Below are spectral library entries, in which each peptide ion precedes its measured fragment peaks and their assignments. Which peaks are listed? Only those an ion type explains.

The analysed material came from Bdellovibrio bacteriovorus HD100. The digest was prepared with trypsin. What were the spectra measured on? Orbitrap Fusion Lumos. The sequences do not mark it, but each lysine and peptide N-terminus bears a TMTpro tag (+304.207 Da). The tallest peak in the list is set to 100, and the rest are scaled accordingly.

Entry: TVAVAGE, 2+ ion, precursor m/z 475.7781
148.06 | 20 = y1 / 187.07 | 8 = y2-H2O
205.08 | 25 = y2 / 276.12 | 4 = y3
305.21 | 3 = intact tag / 378.27 | 2 = a1
406.26 | 16 = b1 / 487.32 | 3 = b2-H2O
505.33 | 33 = b2 / 548.37 | 7 = a3
576.37 | 100 = b3 / 647.44 | 9 = a4
675.44 | 40 = b4 / 718.48 | 1 = a5
746.47 | 7 = b5 / 803.50 | 3 = b6
Confidence: almost certain, 99%

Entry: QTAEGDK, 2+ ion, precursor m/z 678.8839
405.28 | 33 = a1 / 433.27 | 68 = b1
451.32 | 79 = y1 / 534.32 | 42 = b2
605.35 | 47 = b3 / 623.37 | 90 = y3
670.37 | 48 = precursor-NH3++ / 734.40 | 100 = b4
823.45 | 50 = y5 / 906.45 | 85 = b6
Confidence: almost certain, 98%

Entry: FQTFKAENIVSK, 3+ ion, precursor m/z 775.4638
305.21 | 25 = intact tag / 451.32 | 100 = y1
452.28 | 35 = b1 / 538.35 | 76 = y2
637.42 | 57 = y3 / 666.40 | 19 = b6++
730.92 | 22 = b7++ / 787.95 | 26 = b8++
844.48 | 17 = b9++ / 864.54 | 28 = y5
1064.62 | 20 = y7
Confidence: almost certain, 99%

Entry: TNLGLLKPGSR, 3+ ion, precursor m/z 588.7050
305.21 | 30 = intact tag / 378.27 | 5 = a1
399.20 | 33 = y4-NH3 / 406.26 | 19 = b1
416.23 | 100 = y4 / 424.77 | 7 = y5++
520.31 | 28 = b2 / 582.70 | 10 = precursor-H2O+++
622.91 | 8 = y9++ / 633.39 | 13 = b3
674.94 | 65 = b7++ / 679.92 | 17 = y10++
690.41 | 29 = b4 / 848.53 | 17 = y5
916.58 | 14 = b6 / 961.62 | 21 = y6
1074.69 | 6 = y7 / 1131.71 | 35 = y8
1244.80 | 8 = y9 / 1358.85 | 9 = y10
Confidence: almost certain, 99%